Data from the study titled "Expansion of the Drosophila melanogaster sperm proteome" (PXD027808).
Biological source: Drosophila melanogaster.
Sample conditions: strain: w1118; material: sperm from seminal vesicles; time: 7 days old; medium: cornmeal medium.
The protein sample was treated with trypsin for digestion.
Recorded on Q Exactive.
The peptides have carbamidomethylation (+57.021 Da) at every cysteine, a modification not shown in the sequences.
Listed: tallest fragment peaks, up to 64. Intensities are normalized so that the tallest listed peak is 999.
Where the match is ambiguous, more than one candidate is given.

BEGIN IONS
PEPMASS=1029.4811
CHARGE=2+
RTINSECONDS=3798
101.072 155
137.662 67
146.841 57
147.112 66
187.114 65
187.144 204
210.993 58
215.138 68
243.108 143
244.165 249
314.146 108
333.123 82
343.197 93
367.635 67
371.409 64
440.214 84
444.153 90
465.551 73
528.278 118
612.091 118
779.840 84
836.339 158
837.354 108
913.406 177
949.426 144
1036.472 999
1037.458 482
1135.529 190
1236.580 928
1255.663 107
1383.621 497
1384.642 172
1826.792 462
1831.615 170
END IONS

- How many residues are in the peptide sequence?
  18 residues long.

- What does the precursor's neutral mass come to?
  Using (m/z − 1.00728) × 2, the mass is 2056.948 Da.

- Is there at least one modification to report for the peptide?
  Reportable modification: yes; oxidation on M6.

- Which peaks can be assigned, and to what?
  147.112,y1
244.165,y2
836.339,y7
949.426,y8
1036.472,y9
1135.529,y10
1236.580,y11
1383.621,y12
215.138,b2
343.197,b3
528.278,b5
1826.792,y16-NH3
913.406,y16-H2O^2+
440.214,b4-NH3
187.144,a2
243.108,int(QN)
314.146,int(QNA)
333.123,int(NAM[+15.9949])
101.072,imm Q

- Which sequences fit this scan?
  1. TIQNAM[+15.9949]FTVSLDECTSPK 99%

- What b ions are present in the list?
  b2, b3 and b5.